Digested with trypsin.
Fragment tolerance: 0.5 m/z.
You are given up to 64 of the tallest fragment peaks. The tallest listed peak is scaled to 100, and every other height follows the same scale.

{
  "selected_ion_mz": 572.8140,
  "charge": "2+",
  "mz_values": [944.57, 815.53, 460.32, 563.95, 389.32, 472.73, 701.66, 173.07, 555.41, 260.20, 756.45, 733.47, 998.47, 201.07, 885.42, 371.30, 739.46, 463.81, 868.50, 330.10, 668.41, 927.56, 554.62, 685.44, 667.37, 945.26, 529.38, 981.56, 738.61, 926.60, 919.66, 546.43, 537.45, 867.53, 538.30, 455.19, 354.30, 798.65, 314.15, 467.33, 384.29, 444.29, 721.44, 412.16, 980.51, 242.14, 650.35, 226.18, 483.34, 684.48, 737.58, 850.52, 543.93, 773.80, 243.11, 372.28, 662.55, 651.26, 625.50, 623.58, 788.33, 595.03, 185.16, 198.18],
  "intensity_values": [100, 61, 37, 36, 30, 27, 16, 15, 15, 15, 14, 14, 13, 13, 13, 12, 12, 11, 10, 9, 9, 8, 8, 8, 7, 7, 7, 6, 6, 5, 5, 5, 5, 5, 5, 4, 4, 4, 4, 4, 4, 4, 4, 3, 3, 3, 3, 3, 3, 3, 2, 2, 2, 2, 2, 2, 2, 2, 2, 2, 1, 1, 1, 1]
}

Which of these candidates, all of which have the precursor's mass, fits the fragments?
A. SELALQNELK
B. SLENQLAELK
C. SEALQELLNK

Final answer: B, SLENQLAELK. How many b and y ions match? 9 for A, 15 for B and 3 for C.

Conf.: very strong, 99%
Fragment matches: 944.57 y8, 815.53 y7, 460.32 y4, 563.95 precursor-H2O(2+), 389.32 y3, 472.73 y8(2+), 701.66 y6, 173.07 a2, 555.41 y5-H2O, 260.20 y2, 756.45 b7, 998.47 b9, 201.07 b2, 885.42 b8, 371.30 y3-H2O, 739.46 b7-NH3, 463.81 y8-H2O(2+), 868.50 b8-NH3, 330.10 b3, 668.41 b6-NH3, 927.56 y8-NH3, 685.44 b6, 667.37 b6-H2O, 529.38 y9(2+), 981.56 b9-NH3, 926.60 y8-H2O, 867.53 b8-H2O, 444.29 b4, 980.51 b9-H2O, 242.14 y2-H2O, 684.48 y6-NH3